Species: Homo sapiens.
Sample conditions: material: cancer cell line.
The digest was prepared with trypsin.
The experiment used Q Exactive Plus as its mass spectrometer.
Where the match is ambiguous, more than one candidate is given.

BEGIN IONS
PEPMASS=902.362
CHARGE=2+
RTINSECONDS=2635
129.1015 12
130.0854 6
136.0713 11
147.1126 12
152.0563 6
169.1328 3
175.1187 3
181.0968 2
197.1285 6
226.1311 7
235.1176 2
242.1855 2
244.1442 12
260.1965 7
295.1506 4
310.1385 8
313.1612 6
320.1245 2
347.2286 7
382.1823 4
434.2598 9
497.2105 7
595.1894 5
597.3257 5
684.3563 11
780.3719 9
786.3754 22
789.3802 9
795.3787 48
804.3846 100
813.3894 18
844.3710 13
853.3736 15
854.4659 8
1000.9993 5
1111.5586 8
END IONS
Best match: RS(+79.97)SS(+79.97)DEQGLSYSSLK
Estimated confidence: 0.60
Competing matches: RSS(+79.97)S(+79.97)DEQGLSYSSLK - 0.30; RS(+79.97)S(+79.97)SDEQGLSYSSLK - 0.10
The site of the modification is ambiguous.
Neutral mass: 1802.709 Da
Fragment annotation (first sequence):
- y1-H2O, 129.1015
- y1-NH3, 130.0854
- y1, 147.1126
- b2-H3PO4, 226.1311
- y2-H2O, 242.1855
- y2, 260.1965
- b3-H3PO4, 313.1612
- y3, 347.2286
- y4, 434.2598
- b5-H3PO4, 595.1894
- y5, 597.3257
- y6, 684.3563
- prec-H3PO4(2+), 853.3736
- y8, 854.4659
- y10, 1111.5586